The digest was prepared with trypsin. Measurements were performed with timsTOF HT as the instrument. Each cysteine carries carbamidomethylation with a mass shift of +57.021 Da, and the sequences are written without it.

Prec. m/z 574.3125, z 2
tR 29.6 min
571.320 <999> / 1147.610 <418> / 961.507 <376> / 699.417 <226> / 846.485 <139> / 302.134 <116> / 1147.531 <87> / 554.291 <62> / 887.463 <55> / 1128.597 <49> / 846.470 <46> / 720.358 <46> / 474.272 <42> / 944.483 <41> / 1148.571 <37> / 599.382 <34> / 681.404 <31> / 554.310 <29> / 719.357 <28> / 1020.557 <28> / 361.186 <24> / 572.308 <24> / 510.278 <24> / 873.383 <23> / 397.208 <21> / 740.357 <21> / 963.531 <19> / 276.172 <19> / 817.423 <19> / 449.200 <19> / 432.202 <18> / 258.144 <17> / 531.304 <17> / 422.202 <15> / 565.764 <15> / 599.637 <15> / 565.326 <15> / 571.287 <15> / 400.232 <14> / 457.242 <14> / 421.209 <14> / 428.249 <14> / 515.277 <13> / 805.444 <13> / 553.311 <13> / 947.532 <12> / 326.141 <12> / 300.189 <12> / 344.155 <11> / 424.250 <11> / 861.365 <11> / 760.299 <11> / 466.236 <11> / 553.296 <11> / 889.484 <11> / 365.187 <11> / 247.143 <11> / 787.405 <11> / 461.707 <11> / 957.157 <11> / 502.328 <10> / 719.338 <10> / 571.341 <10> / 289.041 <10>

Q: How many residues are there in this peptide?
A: Residues: 10.

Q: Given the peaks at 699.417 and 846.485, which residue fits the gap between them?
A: They sit 147.068 apart, and that matches phenylalanine (F) (residue mass 147.068).

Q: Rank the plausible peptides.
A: SVN(deam)FKPLADR
Posterior probability: 0.99
Next best: none

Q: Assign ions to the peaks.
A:
361.186,y3+
474.272,y4+
571.320,y5+
699.417,y6+
846.485,y7+
961.507,y8+
302.134,b3+
449.200,b4+
344.155,y3-NH3+
457.242,y4-NH3+
553.311,y5-H2O+
554.291,y5-NH3+
681.404,y6-H2O+
944.483,y8-NH3+
421.209,a4+
1147.610,prec+
276.172,internal-FK
397.208,internal-PLAD

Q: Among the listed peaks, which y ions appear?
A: y3, y4, y5, y6, y7 and y8.

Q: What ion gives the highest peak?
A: The peak at m/z 571.320 is assigned to y5+, which represents the last 5 residues (PLADR), charge 1+.

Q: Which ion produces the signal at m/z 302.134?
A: Peak at m/z 302.134, assigned b3+: the first 3 residues (SVN), charge 1+.